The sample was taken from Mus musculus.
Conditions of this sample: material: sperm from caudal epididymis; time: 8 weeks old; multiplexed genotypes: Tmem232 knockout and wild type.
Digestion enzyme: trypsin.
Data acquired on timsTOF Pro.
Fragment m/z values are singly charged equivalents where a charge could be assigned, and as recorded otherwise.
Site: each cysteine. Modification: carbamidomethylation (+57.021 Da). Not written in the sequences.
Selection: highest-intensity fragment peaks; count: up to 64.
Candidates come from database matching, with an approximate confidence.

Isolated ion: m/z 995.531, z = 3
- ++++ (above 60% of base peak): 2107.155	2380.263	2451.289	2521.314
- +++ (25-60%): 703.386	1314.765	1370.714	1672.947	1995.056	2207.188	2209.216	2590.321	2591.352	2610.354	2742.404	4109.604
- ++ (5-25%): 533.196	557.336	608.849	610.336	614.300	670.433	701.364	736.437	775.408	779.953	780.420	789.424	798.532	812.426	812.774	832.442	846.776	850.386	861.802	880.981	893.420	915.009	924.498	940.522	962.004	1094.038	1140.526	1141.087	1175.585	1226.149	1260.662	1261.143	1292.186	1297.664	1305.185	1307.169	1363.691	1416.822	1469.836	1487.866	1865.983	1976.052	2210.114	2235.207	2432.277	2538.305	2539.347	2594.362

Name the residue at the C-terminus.
L/I (leucine or isoleucine).

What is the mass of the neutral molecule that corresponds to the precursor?
The value is 2983.571 Da, the product of (m/z − 1.00728) and 3.

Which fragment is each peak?
b5 (557.336) | b6 +I (670.433) | b7 +K (798.532) | b11²⁺ (608.849) | b13 +VT (1416.822) | b14 +A (1487.866) | b15²⁺ +A (779.953) | b16 +N (1672.947) | b20 (2107.155) | b23 +TDG (2380.263) | b24 +A (2451.289) | b24²⁺ (1226.149) | b25 +S (2538.305) | b26²⁺ +A (1305.185) | b27²⁺ +M (1370.714) | y27-NH3²⁺ (1363.691) | b14-H2O (1469.836) | b18-H2O²⁺ (915.009) | b19-H2O (1976.052) | b25-NH3 (2521.314) | b25-H2O²⁺ (1260.662) | b25-NH3²⁺ (1261.143) | b26-H2O (2591.352)

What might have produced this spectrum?
LKPAFIKPYGTVTAANSSFLTDGASAMLI
Match confidence: 0.99
Runners-up: none

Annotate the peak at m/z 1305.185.
What appears at m/z 1305.185 is b26²⁺, namely the first 26 residues (LKPAFIKPYGTVTAANSSFLTDGASA), charge 2+.

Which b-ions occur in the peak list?
b5, b6, b7, b11, b13, b14, b15, b16, b20, b23, b24, b25, b26 and b27.

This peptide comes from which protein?
Trifunctional enzyme subunit beta, mitochondrial (Hadhb, Q99JY0), residues 293 to 321.

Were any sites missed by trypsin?
No site was missed.